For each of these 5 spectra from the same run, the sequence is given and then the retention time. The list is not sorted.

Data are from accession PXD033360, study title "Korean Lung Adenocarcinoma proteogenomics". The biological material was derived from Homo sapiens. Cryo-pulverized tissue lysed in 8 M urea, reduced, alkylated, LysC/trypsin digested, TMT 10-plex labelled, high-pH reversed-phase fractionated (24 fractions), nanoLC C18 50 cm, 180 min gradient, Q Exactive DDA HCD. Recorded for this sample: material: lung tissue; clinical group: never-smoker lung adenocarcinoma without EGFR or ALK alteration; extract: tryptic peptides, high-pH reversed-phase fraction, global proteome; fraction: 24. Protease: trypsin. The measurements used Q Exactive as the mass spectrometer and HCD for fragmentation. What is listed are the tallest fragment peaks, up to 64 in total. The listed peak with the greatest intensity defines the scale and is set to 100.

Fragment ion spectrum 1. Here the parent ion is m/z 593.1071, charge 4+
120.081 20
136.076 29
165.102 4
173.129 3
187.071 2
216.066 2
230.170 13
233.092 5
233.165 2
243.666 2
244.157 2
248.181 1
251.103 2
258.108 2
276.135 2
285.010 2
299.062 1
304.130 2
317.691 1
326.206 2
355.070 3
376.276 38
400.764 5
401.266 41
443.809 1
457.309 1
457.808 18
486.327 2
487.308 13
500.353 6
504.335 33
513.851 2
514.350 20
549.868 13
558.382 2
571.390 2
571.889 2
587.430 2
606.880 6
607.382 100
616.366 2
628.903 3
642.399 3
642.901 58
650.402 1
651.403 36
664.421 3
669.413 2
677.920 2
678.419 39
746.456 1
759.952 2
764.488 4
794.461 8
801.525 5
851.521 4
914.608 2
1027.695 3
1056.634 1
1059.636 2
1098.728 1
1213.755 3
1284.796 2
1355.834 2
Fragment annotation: 120.081 immonium F | 136.076 immonium Y | 187.071 internal AD | 230.170 cleaved tag | 233.092 internal YS-H2O | 244.157 y2-NH3++ | 251.103 internal YS | 258.108 internal ADA | 276.135 internal FQ | 317.691 y3-NH3++ | 326.206 y3++ | 376.276 y1 | 401.266 b3++ | 457.808 b4++ | 486.327 y2-H2O | 487.308 y2-NH3 | 504.335 y2 | 514.350 b5++ | 549.868 b6++ | 587.430 b1 | 607.382 b7++ | 642.901 b8++ | 651.403 y3 | 669.413 b9-H2O++ | 678.419 b9++ | 759.952 b10++ | 764.488 y4 | 794.461 b11-H2O++ | 801.525 b3 | 851.521 y5 | 914.608 b4 | 1027.695 b5 | 1098.728 b6 | 1213.755 b7 | 1284.796 b8 | 1355.834 b9
ID: (+229.16)-K(+229.16)VDIIADAAYSIFQK(+229.16), probability 0.99
RT (min): 171.6

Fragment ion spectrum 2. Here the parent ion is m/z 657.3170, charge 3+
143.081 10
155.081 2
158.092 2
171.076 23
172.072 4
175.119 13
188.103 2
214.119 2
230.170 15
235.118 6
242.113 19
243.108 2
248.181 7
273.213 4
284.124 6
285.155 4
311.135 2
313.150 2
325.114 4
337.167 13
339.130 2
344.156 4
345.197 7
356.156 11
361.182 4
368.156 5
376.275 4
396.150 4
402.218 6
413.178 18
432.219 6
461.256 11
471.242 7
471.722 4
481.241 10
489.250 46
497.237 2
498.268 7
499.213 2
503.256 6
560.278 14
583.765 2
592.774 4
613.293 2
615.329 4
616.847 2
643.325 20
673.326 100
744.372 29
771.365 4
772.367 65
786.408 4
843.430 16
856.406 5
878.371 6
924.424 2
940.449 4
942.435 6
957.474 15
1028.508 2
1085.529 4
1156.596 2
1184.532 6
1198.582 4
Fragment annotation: 143.081 internal AA | 155.081 internal PG | 158.092 y1-NH3 | 171.076 internal P(+15.99)G | 172.072 internal NG | 175.119 y1 | 230.170 cleaved tag | 242.113 internal GSP | 243.108 internal GAN | 284.124 internal PGE | 285.155 internal NGL | 313.150 internal P(+15.99)GAA | 337.167 y7++ | 344.156 y3-NH3 | 345.197 b1 | 356.156 internal P(+15.99)GAN | 361.182 y3 | 402.218 b2 | 413.178 internal P(+15.99)GANG | 432.219 y4 | 461.256 a3 | 471.242 b3-H2O | 489.250 b3 | 499.213 internal P(+15.99)GAAGE | 503.256 y5 | 560.278 y6 | 615.329 a5 | 643.325 b5 | 673.326 y7 | 744.372 a6 | 772.367 b6 | 786.408 y8 | 843.430 y9 | 924.424 b8-H2O | 940.449 y10-NH3 | 942.435 b8 | 957.474 y10 | 1028.508 y11 | 1085.529 y12 | 1184.532 b11 | 1198.582 y13
ID: (+229.16)-DGSPGEP(+15.99)GANGLP(+15.99)GAAGER, probability 0.90
RT (min): 95.2

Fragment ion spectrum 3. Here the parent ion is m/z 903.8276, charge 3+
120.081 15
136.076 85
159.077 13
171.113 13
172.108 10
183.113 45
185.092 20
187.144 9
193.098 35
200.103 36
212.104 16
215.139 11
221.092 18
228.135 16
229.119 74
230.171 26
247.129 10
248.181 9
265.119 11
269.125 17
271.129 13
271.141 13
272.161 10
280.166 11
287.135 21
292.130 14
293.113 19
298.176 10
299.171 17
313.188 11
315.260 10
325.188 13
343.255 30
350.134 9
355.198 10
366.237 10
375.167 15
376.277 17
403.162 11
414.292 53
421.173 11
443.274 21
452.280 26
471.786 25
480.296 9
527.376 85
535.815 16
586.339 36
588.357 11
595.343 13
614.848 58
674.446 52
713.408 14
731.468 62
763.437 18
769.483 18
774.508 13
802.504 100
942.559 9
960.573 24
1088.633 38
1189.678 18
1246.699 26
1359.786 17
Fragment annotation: 120.081 immonium F | 136.076 immonium Y | 159.077 internal TG | 171.113 internal GL | 172.108 internal AQ-CO | 187.144 internal LT-CO | 193.098 internal GY-CO | 200.103 internal AQ | 215.139 internal LT | 221.092 internal GY | 228.135 internal VQ | 229.119 y2-H2O | 230.171 cleaved tag | 247.129 y2 | 265.119 internal YE-CO | 269.125 internal TGQ-H2O | 271.141 internal AQA | 272.161 internal TGL | 287.135 internal TGQ | 292.130 internal AGY | 293.113 internal YE | 299.171 internal QAV | 313.188 internal LAQ | 315.260 a1 | 343.255 b1 | 350.134 internal GYE | 414.292 b2 | 421.173 internal AGYE | 527.376 b3 | 674.446 b4 | 731.468 b5 | 774.508 a6 | 802.504 b6 | 942.559 b8-H2O | 960.573 b8 | 1088.633 b9 | 1189.678 b10 | 1246.699 b11 | 1359.786 b12
ID: (+229.16)-IAIFGATGQTGLTTLAQAVQAGYEV, probability 0.99
RT (min): 181.4

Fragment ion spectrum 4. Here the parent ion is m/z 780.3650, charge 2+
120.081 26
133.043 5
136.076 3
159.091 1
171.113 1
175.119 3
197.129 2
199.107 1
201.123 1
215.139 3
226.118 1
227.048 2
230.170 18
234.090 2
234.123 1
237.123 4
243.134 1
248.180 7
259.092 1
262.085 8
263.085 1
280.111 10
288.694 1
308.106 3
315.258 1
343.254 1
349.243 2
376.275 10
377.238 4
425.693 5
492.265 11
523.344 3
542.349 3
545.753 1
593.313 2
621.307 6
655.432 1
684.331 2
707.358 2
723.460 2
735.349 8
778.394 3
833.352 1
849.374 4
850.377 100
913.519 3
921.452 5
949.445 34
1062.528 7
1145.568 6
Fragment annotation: 120.081 immonium F | 133.043 immonium C(cam) | 197.129 internal IT-H2O | 215.139 internal IT | 230.170 cleaved tag | 234.090 internal TC(+57.02)-CO | 237.123 y2 | 262.085 internal TC(+57.02) | 280.111 internal C(+57.02)F-CO | 308.106 internal C(+57.02)F | 349.243 a1 | 377.238 b1 | 492.265 b2 | 593.313 a3 | 621.307 b3 | 707.358 a4 | 735.349 b4 | 833.352 b5-NH3 | 850.377 b5 | 921.452 a6 | 949.445 b6 | 1062.528 b7 | 1145.568 b8-H2O
ID: (+229.16)-FDENDVITC(+57.02)FA, probability 0.99
RT (min): 174.9

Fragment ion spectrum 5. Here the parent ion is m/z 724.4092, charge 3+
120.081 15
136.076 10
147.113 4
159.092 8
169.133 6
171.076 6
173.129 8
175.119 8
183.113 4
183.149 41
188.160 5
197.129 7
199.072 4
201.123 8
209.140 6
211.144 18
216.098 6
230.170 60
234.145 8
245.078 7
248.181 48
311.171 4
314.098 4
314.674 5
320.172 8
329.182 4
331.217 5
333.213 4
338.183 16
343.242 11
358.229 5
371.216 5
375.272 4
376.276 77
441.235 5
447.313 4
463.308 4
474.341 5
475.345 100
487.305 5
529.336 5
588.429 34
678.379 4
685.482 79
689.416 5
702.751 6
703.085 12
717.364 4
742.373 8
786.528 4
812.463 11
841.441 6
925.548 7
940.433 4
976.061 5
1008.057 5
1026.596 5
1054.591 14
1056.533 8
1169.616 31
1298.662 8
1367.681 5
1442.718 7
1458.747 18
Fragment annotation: 173.129 a2 | 183.113 b2-H2O | 183.149 internal PI-CO | 201.123 b2 | 211.144 internal PI | 216.098 internal SQ | 230.170 cleaved tag | 245.078 internal ED | 311.171 b3-H2O | 329.182 b3 | 343.242 y4++ | 376.276 y1 | 475.345 y2 | 588.429 y3 | 685.482 y4 | 786.528 y5 | 812.463 b7 | 925.548 b8 | 1026.596 a9 | 1054.591 b9 | 1169.616 b10 | 1298.662 b11 | 1367.681 b12-H2O
ID: LSQVLRDLEDESTPIVK(+229.16), probability 0.99
RT (min): 149.9